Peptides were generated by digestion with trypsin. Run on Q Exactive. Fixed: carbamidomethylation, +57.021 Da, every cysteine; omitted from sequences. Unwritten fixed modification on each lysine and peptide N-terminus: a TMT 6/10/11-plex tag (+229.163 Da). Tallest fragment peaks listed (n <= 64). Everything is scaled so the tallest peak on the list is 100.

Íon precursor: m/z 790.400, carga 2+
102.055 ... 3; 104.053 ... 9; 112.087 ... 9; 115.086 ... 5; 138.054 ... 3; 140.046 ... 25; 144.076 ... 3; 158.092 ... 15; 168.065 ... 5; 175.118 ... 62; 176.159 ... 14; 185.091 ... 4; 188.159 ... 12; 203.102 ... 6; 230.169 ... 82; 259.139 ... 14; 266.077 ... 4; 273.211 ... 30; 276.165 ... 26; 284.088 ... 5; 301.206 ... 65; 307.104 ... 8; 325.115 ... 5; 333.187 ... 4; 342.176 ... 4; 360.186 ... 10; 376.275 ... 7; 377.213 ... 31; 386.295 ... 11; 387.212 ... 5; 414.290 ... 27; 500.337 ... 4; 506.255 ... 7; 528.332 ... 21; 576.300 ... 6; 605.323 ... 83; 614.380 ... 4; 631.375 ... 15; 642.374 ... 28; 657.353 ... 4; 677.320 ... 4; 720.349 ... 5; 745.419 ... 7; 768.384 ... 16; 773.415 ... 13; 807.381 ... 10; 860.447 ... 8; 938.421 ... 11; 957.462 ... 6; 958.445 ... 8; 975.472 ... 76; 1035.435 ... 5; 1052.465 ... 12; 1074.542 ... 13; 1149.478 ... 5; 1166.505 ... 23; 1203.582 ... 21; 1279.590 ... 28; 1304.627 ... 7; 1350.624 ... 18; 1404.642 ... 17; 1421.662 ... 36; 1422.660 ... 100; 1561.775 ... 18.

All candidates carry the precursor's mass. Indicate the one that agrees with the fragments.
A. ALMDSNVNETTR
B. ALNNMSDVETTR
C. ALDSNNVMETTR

B = ALNNMSDVETTR.

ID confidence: confident
Fragment ions: 102.055 -> imm E, 104.053 -> imm M, 112.087 -> imm R-NH3, 158.092 -> y1-NH3, 175.118 -> y1, 185.091 -> int. TT-H2O, 203.102 -> int. TT, 230.169 -> intact tag, 259.139 -> y2-NH3, 273.211 -> a1, 276.165 -> y2, 301.206 -> b1, 342.176 -> int. LNN, 360.186 -> y3-NH3, 377.213 -> y3, 386.295 -> a2, 414.290 -> b2, 500.337 -> a3, 506.255 -> y4, 528.332 -> b3, 605.323 -> y5, 614.380 -> a4, 642.374 -> b4, 720.349 -> y6, 745.419 -> a5, 773.415 -> b5, 807.381 -> y7, 860.447 -> b6, 938.421 -> y8, 957.462 -> b7-H2O, 958.445 -> b7-NH3, 975.472 -> b7, 1035.435 -> y9-NH3, 1052.465 -> y9, 1074.542 -> b8, 1149.478 -> y10-NH3, 1166.505 -> y10, 1203.582 -> b9, 1279.590 -> y11, 1304.627 -> b10